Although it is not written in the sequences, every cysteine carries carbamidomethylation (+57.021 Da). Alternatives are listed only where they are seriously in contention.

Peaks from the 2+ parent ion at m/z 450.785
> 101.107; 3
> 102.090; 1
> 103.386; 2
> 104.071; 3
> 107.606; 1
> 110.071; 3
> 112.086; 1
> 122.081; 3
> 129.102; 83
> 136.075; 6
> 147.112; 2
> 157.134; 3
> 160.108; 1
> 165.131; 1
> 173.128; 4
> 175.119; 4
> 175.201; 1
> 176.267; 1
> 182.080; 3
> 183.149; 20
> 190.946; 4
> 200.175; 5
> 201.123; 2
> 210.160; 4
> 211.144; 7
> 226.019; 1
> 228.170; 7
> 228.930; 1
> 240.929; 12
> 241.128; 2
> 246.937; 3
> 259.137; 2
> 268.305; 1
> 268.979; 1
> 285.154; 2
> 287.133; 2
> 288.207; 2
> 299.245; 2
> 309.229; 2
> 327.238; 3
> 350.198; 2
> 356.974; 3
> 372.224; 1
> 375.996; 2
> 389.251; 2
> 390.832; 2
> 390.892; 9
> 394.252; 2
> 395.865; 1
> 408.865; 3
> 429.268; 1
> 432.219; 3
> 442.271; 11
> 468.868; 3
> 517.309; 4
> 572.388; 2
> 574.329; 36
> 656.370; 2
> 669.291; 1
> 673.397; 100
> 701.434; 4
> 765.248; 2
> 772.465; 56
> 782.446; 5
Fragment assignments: y1 +R at 175.119; y3 +TL at 389.251; y4 +Q at 517.309; y5 +G at 574.329; y6 +V at 673.397; y7 +V at 772.465; b2 +KV at 228.170; b3 +V at 327.238; y3-17 at 372.224; y6-17 at 656.370; b2-18 at 210.160; b2-17 at 211.144; b3-18 at 309.229; a1 at 101.107; a2 at 200.175; a3 at 299.245; precursor-17^2+ at 442.271; int. VGQ at 285.154; int. GQT at 287.133; immonium R-17 at 112.086
Peptide call: KVVGQTLR (possible, 55%); alternatively KVVGQLTR (possible, 45%)
Measured neutral mass: 899.555 Da

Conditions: The sample material stems from Homo sapiens. Fragmentation method: HCD.